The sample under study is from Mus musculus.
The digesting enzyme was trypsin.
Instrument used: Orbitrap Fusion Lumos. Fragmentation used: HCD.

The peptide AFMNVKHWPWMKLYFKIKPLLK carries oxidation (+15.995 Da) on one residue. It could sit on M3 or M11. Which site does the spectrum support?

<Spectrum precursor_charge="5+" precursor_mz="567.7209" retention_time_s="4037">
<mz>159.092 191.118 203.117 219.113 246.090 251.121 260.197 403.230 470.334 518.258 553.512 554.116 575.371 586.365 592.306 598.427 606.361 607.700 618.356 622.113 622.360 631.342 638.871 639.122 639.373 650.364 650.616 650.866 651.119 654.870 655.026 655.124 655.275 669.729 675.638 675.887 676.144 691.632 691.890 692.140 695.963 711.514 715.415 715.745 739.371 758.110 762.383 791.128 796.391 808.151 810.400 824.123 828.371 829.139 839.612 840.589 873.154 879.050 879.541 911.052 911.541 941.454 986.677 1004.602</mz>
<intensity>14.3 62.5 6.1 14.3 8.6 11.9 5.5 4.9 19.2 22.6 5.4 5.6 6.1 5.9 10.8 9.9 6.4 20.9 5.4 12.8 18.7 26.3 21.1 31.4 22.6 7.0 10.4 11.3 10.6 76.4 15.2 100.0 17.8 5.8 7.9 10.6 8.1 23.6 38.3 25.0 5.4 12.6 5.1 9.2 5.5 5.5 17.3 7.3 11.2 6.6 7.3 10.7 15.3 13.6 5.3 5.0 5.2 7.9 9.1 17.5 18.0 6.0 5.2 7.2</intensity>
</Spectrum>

Evidence: y14+++ at 607.700, y19+++ at 829.139 and y14++ at 911.052. Fits M11. Does not fit M3. Site assignment: M11 (AFMNVKHWPWM(+15.99)KLYFKIKPLLK).

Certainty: good
Peak identities:
- Imm-W, 159.092
- a2, 191.118
- b2, 219.113
- y2, 260.197
- y4, 470.334
- y21^5, 553.512
- y9++, 575.371
- y5, 598.427
- y14+++, 607.700
- y15+++, 669.729
- y11++, 695.963
- y6, 711.514
- y16+++, 715.415
- y16+++ iso1, 715.745
- y17+++, 758.110
- y18+++, 791.128
- b7-H2O, 810.400
- y19+++, 829.139
- y7, 839.612
- y14-CH4SO++, 879.050
- y14++, 911.052
- y8, 986.677